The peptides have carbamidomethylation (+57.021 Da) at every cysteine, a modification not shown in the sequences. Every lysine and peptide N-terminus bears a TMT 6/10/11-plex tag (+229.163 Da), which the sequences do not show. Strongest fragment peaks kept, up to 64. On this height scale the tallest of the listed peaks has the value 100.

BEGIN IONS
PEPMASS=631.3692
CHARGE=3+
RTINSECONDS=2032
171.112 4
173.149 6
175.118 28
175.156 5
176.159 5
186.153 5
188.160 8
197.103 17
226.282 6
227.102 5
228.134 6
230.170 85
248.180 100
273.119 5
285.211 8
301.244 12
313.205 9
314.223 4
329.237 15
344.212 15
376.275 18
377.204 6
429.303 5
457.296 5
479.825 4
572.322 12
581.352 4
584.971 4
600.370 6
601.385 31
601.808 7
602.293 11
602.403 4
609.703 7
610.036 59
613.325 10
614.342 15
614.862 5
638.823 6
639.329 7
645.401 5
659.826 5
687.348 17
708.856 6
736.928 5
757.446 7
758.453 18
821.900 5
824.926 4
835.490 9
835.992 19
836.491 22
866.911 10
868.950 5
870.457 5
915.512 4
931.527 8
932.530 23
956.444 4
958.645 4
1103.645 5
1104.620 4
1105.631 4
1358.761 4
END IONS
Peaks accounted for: 376.275 y1 +K, 601.385 y3 +PQ, 958.645 y4 +K, 479.825 y4^2, 645.401 y7^2 +MSI, 758.453 y9^2 +PE, 377.204 b1 +M(+15.99), 870.457 b6-64, 610.036 parent-64^3, 230.170 tag ion
Matches:
- M(+15.99)PEMSIKPQK | 90%
Modifications: oxidation on M1
Precursor mass error: -1.2 ppm
Explained intensity: 30%
Backbone bonds with an ion: 5 of 9
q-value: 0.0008
Organism: Homo sapiens
Measured neutral mass: 1891.086 Da
Residues whose order the peaks leave open: P2-E3, M4-I6, P8-Q9

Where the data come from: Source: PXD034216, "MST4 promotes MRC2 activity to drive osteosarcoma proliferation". The analysed material came from Homo sapiens. Conditions of this sample: strain: SaOS-2; material: osteosarcoma cells; tmt mix: MST4 overexpression and empty vector control, three replicates each. Proteins were cut into peptides with trypsin. MS2 spectra: HCD, acquired on Orbitrap Fusion.